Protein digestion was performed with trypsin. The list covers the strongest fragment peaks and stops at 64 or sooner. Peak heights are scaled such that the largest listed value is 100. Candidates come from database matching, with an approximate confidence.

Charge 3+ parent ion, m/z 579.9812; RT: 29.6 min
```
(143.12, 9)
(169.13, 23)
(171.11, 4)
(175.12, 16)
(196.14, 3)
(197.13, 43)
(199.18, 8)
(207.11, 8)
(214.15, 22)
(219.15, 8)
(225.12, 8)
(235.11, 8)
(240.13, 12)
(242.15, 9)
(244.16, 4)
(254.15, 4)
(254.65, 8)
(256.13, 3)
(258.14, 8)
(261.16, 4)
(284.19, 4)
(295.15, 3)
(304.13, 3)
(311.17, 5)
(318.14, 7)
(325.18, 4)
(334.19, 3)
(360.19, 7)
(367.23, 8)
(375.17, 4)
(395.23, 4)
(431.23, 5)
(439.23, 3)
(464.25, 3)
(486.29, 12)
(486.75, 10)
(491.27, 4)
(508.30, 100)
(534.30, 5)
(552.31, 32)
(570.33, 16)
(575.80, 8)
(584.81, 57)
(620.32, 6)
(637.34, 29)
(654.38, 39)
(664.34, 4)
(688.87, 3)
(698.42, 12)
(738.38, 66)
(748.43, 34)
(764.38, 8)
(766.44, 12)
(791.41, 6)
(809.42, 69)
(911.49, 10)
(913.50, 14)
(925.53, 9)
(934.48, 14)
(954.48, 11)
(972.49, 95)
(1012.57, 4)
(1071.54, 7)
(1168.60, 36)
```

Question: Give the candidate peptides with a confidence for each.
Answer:
#1 QLGLSAPVYATEPVHR (confidence 0.99)

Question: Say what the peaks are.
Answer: y1 175.12, y4 508.30, y4++ 254.65, y5 637.34, y6 738.38, y7 809.42, y8 972.49, y8++ 486.75, y9 1071.54, y10 1168.60, y10++ 584.81, y11++ 620.32, b2 242.15, b6 570.33, b8 766.44, y2-NH3 295.15, y7-H2O 791.41, y8-H2O 954.48, y10-H2O++ 575.80, b2-NH3 225.12, b4-NH3 395.23, b6-H2O 552.31, b8-H2O 748.43, b9-H2O 911.49, a2 214.15, internal LG-CO 143.12, internal PV-CO 169.13, internal LG 171.11, internal PV 197.13, internal YA-CO 207.11, internal YA 235.11, internal GLS-H2O 240.13, internal SAP 256.13, internal GLS 258.14, internal LGL 284.19, internal PVH 334.19, internal PVY 360.19

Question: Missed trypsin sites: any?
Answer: No, none.

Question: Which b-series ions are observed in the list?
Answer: b2, b6 and b8.